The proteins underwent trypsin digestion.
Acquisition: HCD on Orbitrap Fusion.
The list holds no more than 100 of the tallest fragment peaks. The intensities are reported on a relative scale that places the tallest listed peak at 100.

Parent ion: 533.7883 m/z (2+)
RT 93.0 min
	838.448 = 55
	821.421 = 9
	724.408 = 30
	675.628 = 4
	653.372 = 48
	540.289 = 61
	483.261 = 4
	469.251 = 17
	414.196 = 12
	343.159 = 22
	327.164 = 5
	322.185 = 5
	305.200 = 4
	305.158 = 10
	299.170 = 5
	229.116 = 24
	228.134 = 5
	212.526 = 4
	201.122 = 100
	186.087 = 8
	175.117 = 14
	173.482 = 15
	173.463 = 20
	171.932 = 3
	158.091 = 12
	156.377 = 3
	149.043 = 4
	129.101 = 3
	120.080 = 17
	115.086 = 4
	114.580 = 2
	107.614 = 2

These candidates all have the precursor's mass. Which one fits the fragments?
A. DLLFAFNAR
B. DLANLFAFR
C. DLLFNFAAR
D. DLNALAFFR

Option D, DLNALAFFR. Tally of matched b and y ions: 4 for A, 7 for B, 4 for C and 10 for D.

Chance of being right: 0.99
What each peak is: Imm-F 120.080, y1-NH3 158.091, y1 175.117, internal NA 186.087, a2 201.122, internal LN 228.134, b2 229.116, internal LNA 299.170, y2-NH3 305.158, y2 322.185, b3 343.159, b4 414.196, y3 469.251, y4 540.289, y5 653.372, y6 724.408, y7-NH3 821.421, y7 838.448